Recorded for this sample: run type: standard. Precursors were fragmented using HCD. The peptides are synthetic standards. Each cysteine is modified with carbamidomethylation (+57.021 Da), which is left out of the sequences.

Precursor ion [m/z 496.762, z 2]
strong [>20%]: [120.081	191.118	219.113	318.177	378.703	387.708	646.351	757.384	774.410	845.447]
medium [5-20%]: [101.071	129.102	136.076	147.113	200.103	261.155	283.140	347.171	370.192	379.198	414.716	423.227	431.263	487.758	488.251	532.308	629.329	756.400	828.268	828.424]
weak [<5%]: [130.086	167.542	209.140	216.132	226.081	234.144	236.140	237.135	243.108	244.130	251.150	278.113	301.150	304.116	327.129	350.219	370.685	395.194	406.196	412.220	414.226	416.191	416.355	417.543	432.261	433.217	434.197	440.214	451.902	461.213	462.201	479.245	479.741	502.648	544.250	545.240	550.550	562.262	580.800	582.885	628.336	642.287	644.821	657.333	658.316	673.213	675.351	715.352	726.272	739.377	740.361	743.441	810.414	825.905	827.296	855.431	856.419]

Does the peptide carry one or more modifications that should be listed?
No, none.

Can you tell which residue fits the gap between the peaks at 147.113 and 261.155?
The spacing of 114.042 matches asparagine (N), whose residue mass is 114.043.

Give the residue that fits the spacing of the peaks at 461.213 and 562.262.
A gap of 101.049 fits threonine (T), residue mass 101.048.

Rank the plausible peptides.
FAQNTLGNK (confident)

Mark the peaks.
101.071 is imm(Q); 120.081 is imm(F); 129.102 is y1-H2O+; 130.086 is y1-NH3+; 147.113 is y1+; 191.118 is a2+; 200.103 is internal AQ; 216.132 is y4++; 219.113 is b2+; 243.108 is internal QN; 244.130 is y2-NH3+; 261.155 is y2+; 301.150 is y3-NH3+; 318.177 is y3+; 347.171 is b3+; 378.703 is y7-H2O++; 379.198 is y7-NH3++; 387.708 is y7++; 414.226 is y8-H2O++; 414.716 is y8-NH3++; 423.227 is y8++; 431.263 is y4+; 433.217 is a4+; 461.213 is b4+; 487.758 is prec-H2O++; 488.251 is prec-NH3++; 532.308 is y5+; 544.250 is b5-H2O+; 545.240 is b5-NH3+; 562.262 is b5+; 628.336 is y6-H2O+; 629.329 is y6-NH3+; 646.351 is y6+; 657.333 is b6-H2O+; 658.316 is b6-NH3+; 675.351 is b6+; 756.400 is y7-H2O+; 757.384 is y7-NH3+; 774.410 is y7+; 828.424 is y8-NH3+; 845.447 is y8+

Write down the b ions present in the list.
b2, b3, b4, b5 and b6.

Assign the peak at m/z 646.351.
m/z: 646.351 | Ion: y6+ | Description: the last 6 residues (NTLGNK), charge 1+